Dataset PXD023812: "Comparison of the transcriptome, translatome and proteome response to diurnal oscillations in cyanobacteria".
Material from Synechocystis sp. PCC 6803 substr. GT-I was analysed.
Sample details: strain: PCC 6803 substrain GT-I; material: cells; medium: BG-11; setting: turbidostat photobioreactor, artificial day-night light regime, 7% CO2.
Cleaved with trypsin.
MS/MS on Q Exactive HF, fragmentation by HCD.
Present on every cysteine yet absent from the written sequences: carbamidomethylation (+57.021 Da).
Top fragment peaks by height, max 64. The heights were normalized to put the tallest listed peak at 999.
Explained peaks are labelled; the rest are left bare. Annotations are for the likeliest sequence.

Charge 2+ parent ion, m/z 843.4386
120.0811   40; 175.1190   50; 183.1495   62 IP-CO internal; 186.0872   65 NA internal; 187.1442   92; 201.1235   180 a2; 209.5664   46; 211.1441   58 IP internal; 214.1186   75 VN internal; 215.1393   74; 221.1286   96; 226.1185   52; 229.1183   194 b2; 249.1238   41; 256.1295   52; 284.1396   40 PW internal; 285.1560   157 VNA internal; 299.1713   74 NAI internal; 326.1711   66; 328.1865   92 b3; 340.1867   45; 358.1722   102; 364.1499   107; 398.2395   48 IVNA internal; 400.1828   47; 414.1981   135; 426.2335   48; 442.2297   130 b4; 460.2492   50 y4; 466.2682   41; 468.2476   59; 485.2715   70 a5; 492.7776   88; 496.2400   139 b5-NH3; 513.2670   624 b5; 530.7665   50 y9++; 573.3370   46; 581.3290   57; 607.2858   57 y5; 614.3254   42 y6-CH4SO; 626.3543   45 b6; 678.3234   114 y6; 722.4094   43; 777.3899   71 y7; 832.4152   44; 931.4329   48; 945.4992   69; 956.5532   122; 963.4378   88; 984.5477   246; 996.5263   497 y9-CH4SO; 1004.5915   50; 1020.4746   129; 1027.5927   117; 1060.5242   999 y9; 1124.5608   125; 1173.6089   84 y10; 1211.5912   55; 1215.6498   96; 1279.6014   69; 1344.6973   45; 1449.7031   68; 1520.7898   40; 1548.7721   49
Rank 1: DIVNAIPWVAM[+15.9949]QQGK
Match confidence: confident, 99%
PTMs: oxidation on M11
Elemental formula: C75H120N20O22S
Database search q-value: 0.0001
Stretches of unproven order: D1-I2, P7-W8, Q12-K15